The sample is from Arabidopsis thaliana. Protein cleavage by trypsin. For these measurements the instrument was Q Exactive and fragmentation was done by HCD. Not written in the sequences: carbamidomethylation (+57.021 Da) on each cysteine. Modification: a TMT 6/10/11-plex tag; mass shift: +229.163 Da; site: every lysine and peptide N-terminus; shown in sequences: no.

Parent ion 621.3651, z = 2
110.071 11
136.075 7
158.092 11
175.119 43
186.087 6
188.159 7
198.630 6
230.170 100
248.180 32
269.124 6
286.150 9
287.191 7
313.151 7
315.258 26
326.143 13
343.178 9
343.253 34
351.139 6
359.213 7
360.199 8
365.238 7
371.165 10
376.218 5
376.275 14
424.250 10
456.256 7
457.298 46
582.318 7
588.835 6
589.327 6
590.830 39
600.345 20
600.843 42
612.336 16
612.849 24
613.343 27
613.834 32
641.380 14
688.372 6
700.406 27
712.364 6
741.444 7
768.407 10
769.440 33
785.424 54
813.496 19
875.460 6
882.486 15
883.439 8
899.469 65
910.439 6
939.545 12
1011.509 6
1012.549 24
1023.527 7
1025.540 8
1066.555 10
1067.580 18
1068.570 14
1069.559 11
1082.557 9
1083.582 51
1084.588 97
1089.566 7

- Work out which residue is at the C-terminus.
  The residue is arginine (R).

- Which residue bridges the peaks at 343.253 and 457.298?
  Subtraction gives 114.045, which matches the residue mass of asparagine (N) (114.043).

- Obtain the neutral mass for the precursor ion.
  The expression (m/z − 1.00728) × 2 evaluates to 1240.716 Da.

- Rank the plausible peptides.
  INPSQLGQR 90%

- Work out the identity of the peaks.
    158.09 y1-NH3
  175.12 y1
  230.17 cleaved tag
  286.15 y2-NH3
  313.15 internal PSQ
  315.26 a1
  343.25 b1
  360.20 y3
  456.26 y4-NH3
  457.30 b2
  612.85 prec-NH3^2
  641.38 b4
  688.37 y6
  741.44 a5
  768.41 y7-NH3
  769.44 b5
  785.42 y7
  899.47 y8
  939.55 b7